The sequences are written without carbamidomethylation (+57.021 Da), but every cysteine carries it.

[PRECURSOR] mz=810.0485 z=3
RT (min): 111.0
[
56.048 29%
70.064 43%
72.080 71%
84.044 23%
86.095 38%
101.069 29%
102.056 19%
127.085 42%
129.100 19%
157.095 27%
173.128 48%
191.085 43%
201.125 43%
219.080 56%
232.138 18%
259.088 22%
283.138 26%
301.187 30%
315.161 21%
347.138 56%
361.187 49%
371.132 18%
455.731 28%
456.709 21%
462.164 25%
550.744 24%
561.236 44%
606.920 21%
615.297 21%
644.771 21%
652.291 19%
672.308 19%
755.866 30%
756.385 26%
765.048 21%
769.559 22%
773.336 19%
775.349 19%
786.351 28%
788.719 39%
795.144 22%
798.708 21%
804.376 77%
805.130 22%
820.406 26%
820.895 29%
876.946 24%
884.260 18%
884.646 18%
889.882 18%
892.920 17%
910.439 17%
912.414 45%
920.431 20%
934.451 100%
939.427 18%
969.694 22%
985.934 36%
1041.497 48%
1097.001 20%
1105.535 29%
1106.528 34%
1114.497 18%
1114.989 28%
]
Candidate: M[+15.9949]AQDVDLESLVDAIHEVADEGR
Estimated confidence: 99%
Precursor mass error: +0.5 ppm
Share of listed intensity explained: 48%
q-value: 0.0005
Order taken from the database: M1-A2, S9-I14, E16-D19, G21-R22
Peak annotations:
[
56.048 29% <unassigned>
70.064 43% <unassigned>
72.080 71% <V immonium>
84.044 23% <E-H2O immonium>
86.095 38% <L/I immonium>
101.069 29% <Q immonium>
102.056 19% <E immonium>
127.085 42% <unassigned>
129.100 19% <unassigned>
157.095 27% <unassigned>
173.128 48% <unassigned>
191.085 43% <a2>
201.125 43% <unassigned>
219.080 56% <b2>
232.138 18% <y2>
259.088 22% <unassigned>
283.138 26% <b3-CH4SO>
301.187 30% <unassigned>
315.161 21% <unassigned>
347.138 56% <b3>
361.187 49% <y3>
371.132 18% <unassigned>
455.731 28% <unassigned>
456.709 21% <y8++>
462.164 25% <b4>
550.744 24% <unassigned>
561.236 44% <b5>
606.920 21% <unassigned>
615.297 21% <unassigned>
644.771 21% <unassigned>
652.291 19% <unassigned>
672.308 19% <unassigned>
755.866 30% <y14++>
756.385 26% <unassigned>
765.048 21% <unassigned>
769.559 22% <unassigned>
773.336 19% <unassigned>
775.349 19% <y7>
786.351 28% <unassigned>
788.719 39% <unassigned>
795.144 22% <unassigned>
798.708 21% <unassigned>
804.376 77% <prec-NH3+++>
805.130 22% <unassigned>
820.406 26% <y15++>
820.895 29% <unassigned>
876.946 24% <y16++>
884.260 18% <unassigned>
884.646 18% <unassigned>
889.882 18% <unassigned>
892.920 17% <unassigned>
910.439 17% <unassigned>
912.414 45% <y8>
920.431 20% <unassigned>
934.451 100% <y17++>
939.427 18% <unassigned>
969.694 22% <unassigned>
985.934 36% <unassigned>
1041.497 48% <y19++>
1097.001 20% <y20-NH3++>
1105.535 29% <y20++>
1106.528 34% <unassigned>
1114.497 18% <unassigned>
1114.989 28% <unassigned>
]

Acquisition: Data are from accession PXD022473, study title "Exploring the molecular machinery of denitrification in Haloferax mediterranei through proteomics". The biological source of the sample is Haloferax mediterranei ATCC 33500. The digestion used trypsin. For these spectra the fragmentation method was CID.